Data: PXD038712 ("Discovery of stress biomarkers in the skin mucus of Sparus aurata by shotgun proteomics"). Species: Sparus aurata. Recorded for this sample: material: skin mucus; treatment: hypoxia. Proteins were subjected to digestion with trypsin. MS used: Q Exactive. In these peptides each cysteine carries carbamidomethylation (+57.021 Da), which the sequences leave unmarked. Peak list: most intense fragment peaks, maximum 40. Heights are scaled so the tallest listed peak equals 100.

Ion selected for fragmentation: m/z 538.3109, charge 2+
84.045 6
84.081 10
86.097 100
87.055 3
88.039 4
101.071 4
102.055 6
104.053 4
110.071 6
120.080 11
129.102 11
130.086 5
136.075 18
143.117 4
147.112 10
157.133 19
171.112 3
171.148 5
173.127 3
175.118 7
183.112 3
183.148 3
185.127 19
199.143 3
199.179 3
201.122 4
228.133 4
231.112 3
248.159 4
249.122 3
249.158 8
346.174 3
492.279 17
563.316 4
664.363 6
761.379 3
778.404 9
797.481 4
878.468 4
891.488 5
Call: LALNTAPFTK - confident
Mods: none | Molecular formula: C50H82N12O14 | Theoretical neutral mass: 1074.6073 Da | Mass error: -0.1 ppm | From protein: E3 ubiquitin-protein ligase TRIM21-like (LOC115587330, A0A671VCA9) | Organism: Sparus aurata | Observed mass: 1074.607 Da | Order not shown by the fragments: L1-A2, P7-F8
Peak annotations:
84.081  Imm-K-NH3
86.097  Imm-L/I
87.055  Imm-N
120.080  Imm-F
129.102  y1-H2O
130.086  y1-NH3
147.112  y1
157.133  a2
185.127  b2
228.133  int. LN
231.112  int. FT-H2O
248.159  y2
249.122  int. FT
346.174  int. PFT
492.279  y4
563.316  y5
664.363  y6
761.379  y7-NH3
778.404  y7
891.488  y8